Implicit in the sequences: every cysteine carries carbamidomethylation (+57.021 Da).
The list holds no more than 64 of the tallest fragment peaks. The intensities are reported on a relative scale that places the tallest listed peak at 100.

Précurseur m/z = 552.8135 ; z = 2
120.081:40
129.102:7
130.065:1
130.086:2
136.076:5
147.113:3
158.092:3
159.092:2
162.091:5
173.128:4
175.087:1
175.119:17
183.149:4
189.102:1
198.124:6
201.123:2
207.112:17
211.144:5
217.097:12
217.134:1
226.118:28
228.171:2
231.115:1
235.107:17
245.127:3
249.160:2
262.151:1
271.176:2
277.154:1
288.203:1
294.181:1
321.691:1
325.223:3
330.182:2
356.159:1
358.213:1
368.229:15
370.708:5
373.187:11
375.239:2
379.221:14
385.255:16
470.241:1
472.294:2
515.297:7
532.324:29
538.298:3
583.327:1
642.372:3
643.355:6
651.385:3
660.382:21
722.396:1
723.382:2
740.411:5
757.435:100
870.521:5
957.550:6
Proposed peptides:
  FSIPQFPLR (0.99)
Mods: none | Theoretical neutral mass: 1103.6128 Da | Share of listed intensity explained: 88% | Source protein: Outer membrane protein assembly factor BamA (TDE_2601, Q73JH4) | Position in protein: 775-783 | Species: Treponema denticola
Peak annotations: [(120.081, "imm. F"), (158.092, "y1-NH3"), (173.128, "internal SI-CO"), (175.119, "y1"), (183.149, "internal IP-CO"), (198.124, "internal PQ-CO"), (201.123, "internal SI"), (207.112, "a2"), (211.144, "internal IP"), (217.097, "b2-H2O"), (217.134, "internal FP-CO"), (226.118, "internal PQ"), (235.107, "b2"), (245.127, "internal FP"), (271.176, "y2-NH3"), (288.203, "y2"), (330.182, "b3-H2O"), (358.213, "internal FPL"), (368.229, "y3-NH3"), (370.708, "y6-NH3++"), (373.187, "internal PQF"), (379.221, "y6++"), (385.255, "y3"), (470.241, "internal PQFP"), (515.297, "y4-NH3"), (532.324, "y4"), (583.327, "internal PQFPL"), (643.355, "y5-NH3"), (660.382, "y5"), (740.411, "y6-NH3"), (757.435, "y6"), (870.521, "y7"), (957.550, "y8")]

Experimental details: The sample originates from Treponema denticola ATCC 35405. The sample: strain: ATCC 35405. The proteins underwent trypsin digestion. Run on Q Exactive.